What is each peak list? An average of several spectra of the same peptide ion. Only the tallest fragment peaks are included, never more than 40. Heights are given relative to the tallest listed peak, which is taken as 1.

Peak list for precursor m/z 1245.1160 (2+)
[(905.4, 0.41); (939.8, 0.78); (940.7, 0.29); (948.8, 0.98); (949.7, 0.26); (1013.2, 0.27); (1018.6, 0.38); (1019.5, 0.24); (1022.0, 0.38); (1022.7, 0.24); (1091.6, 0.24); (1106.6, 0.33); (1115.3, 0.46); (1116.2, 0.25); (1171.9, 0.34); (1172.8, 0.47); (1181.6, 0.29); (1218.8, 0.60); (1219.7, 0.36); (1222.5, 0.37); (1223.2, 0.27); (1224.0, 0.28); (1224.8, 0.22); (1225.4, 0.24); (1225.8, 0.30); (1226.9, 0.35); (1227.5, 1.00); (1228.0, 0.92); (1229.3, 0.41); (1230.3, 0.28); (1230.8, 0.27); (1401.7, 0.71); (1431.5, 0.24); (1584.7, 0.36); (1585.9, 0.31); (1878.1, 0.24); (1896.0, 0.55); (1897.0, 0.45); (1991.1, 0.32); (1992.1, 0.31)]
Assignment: FLWFPHTENVSIIYQDHTNK
Confidence in the match: very strong, 99%
Modifications: none
Theoretical neutral mass: 2488.2175 Da
Share of listed intensity explained: 45%
Backbone bonds with an ion: 8 of 19
From protein: L-gulonolactone oxidase (Gulo, P10867)
Protein's organism: Rattus norvegicus
Residues the ladder does not order: L2-W3, P5-N9, S11-I12, Y14-D16, H17-K20
Fragment annotation:
  905.4 y7+
  948.8 y16++
  1013.2 y17-H2O++
  1018.6 y8+
  1019.5 y8+ iso1
  1022.0 y17++
  1115.3 y18++ or b18++
  1171.9 y19++
  1172.8 b9+
  1218.8 y10+
  1219.7 y10+ iso1
  1584.7 b13+
  1878.1 y16-H2O+
  1896.0 y16+
  1897.0 y16+ iso1
  1991.1 b16+
  1992.1 b16+ iso1

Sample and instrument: This sample is of Rattus norvegicus origin. Fragmentation | CID. Fragment m/z values are accurate only to about 0.5.